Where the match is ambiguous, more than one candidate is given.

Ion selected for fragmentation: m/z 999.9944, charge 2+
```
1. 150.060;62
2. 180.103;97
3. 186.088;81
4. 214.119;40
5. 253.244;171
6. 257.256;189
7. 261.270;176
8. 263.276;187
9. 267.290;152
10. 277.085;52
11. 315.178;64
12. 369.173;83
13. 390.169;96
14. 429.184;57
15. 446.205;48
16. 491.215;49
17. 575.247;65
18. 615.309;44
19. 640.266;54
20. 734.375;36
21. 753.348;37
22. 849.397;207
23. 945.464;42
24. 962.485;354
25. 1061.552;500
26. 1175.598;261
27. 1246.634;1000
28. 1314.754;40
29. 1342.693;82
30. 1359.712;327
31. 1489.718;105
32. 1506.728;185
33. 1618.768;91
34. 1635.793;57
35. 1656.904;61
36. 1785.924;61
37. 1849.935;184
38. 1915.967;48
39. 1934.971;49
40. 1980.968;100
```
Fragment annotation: 150.060 [y1 +M], 640.266 [y5], 753.348 [y6 +I], 734.375 [b4], 849.397 [b5 +D], 962.485 [b6 +I], 1061.552 [b7 +V], 1175.598 [b8 +N], 1246.634 [b9 +A], 1359.712 [b10 +I], 1506.728 [b11 +M(ox)], 1635.793 [b12 +E], 1849.935 [b14 +LT], 945.464 [b6-NH3], 1342.693 [b10-NH3], 1489.718 [b11-NH3], 1618.768 [b12-NH3], 1785.924 [b14-CH4SO], 186.088 [int(NA)], 214.119 [int(VN)], 277.085 [int(M(ox)E)], 390.169 [int(IM(ox)E)], 446.205 [int(NAIM(ox))], 491.215 [int(M(ox)ELT)]
Best hit: (tmtpro)-NNSNDIVNAIM(ox)ELTM
Posterior probability: 99%
Theoretical neutral mass: 1997.9723 Da | Precursor mass error: +1.0 ppm | Backbone bonds with an ion: 10 of 14 | Observed mass: 1997.974 Da

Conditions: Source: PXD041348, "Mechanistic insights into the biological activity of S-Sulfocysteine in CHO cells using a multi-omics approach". organism=Cricetulus griseus. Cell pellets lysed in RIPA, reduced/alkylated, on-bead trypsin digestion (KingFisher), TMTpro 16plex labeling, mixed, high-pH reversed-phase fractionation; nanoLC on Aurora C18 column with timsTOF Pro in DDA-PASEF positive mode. The sample: run type: fraction series; strain: CHO-K1 GS; material: cells; extract: tryptic peptides, high pH reversed-phase fraction; fraction: fraction 3. Digestion protease: trypsin. Which instrument? timsTOF Pro.